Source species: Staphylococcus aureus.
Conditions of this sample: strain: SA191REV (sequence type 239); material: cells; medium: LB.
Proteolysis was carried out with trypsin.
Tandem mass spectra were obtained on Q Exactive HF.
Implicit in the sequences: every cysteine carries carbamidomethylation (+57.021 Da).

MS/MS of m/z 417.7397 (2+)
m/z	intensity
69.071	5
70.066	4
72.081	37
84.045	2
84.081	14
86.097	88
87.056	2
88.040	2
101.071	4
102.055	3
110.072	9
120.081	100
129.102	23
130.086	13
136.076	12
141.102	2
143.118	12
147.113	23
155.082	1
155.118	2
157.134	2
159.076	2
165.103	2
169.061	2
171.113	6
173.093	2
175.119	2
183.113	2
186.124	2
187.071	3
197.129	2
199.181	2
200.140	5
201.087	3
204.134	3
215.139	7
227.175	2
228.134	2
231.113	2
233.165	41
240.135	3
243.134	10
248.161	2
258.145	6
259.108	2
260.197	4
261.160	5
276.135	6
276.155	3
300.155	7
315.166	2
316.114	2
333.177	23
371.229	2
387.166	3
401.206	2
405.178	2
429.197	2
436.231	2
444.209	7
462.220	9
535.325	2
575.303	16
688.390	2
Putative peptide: VAEFQLK
Est. probability: 0.75
Lower-ranked matches: LEGFLQK - 0.10
Precursor neutral mass: 833.465 Da
Interpreted peaks (first sequence): V immonium 72.081; E-H2O immonium 84.045; K-NH3 immonium 84.081; L/I immonium 86.097; Q immonium 101.071; E immonium 102.055; F immonium 120.081; y1-H2O 129.102; y1-NH3 130.086; a2 143.118; y1 147.113; b2 171.113; internal-AE-CO 173.093; internal-AE 201.087; y2 260.197; internal-FQ 276.135; b3 300.155; y3-NH3 371.229; internal-EFQ-H2O 387.166; internal-EFQ 405.178; y4 535.325
Likely interfering peptide: FILEGEK (2+), giving b2 261.160; y2 276.155; y3 333.177; y4 462.220; y5 575.303; y6 688.390